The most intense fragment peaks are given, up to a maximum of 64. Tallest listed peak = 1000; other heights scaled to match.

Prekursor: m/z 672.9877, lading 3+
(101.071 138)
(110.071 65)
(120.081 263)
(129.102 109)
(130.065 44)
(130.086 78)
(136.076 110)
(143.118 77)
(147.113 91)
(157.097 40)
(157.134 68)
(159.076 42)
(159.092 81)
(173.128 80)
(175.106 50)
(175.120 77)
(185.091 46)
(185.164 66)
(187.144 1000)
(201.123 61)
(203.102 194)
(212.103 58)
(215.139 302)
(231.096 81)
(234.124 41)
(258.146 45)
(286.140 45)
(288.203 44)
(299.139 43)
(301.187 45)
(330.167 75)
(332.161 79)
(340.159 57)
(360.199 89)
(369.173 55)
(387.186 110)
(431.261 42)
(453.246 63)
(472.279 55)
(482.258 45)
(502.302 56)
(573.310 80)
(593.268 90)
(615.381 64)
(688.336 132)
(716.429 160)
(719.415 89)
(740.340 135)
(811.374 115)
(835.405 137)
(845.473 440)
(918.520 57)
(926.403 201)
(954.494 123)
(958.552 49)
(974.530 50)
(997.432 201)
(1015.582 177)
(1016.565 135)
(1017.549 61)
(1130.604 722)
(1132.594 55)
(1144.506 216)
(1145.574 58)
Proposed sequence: TEPNGAIWANQFDNVANR
Conf.: good
Mods: none; Explained intensity: 16%; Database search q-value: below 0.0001; Order not fixed by the main ion series: T1-E2, P3-Q11, N14-V15, A16-N17
Assigned peaks:
(101.071 138) immonium Q
(110.071 65) n/a
(120.081 263) immonium F
(129.102 109) n/a
(130.065 44) n/a
(130.086 78) n/a
(136.076 110) n/a
(143.118 77) n/a
(147.113 91) n/a
(157.097 40) n/a
(157.134 68) n/a
(159.076 42) n/a
(159.092 81) immonium W
(173.128 80) n/a
(175.106 50) n/a
(175.120 77) y1
(185.091 46) n/a
(185.164 66) n/a
(187.144 1000) n/a
(201.123 61) n/a
(203.102 194) a2
(212.103 58) n/a
(215.139 302) n/a
(231.096 81) b2
(234.124 41) n/a
(258.146 45) n/a
(286.140 45) n/a
(288.203 44) n/a
(299.139 43) n/a
(301.187 45) n/a
(330.167 75) n/a
(332.161 79) n/a
(340.159 57) n/a
(360.199 89) y3
(369.173 55) n/a
(387.186 110) n/a
(431.261 42) n/a
(453.246 63) n/a
(472.279 55) n/a
(482.258 45) n/a
(502.302 56) n/a
(573.310 80) y5
(593.268 90) n/a
(615.381 64) n/a
(688.336 132) y6
(716.429 160) n/a
(719.415 89) n/a
(740.340 135) n/a
(811.374 115) n/a
(835.405 137) y7
(845.473 440) n/a
(918.520 57) n/a
(926.403 201) n/a
(954.494 123) n/a
(958.552 49) n/a
(974.530 50) n/a
(997.432 201) n/a
(1015.582 177) n/a
(1016.565 135) n/a
(1017.549 61) n/a
(1130.604 722) n/a
(1132.594 55) n/a
(1144.506 216) n/a
(1145.574 58) n/a
Probably mixed in: TIDGIETLANGIK (2+, m/z 672.87): y1 147.113, b2 215.139, b3 330.167, b4 387.186, y4 431.261, y6 615.381, y7 716.429, y8 845.473, y9 958.552, y10 1015.582, y11 1130.604

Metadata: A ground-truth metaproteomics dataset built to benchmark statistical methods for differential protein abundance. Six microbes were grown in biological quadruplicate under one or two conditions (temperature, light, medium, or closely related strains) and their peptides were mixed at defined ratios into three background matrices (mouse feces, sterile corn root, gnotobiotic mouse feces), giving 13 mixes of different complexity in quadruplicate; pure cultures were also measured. Proteolysis was carried out with trypsin. Spectra from Orbitrap Exploris 480, fragmentation method HCD.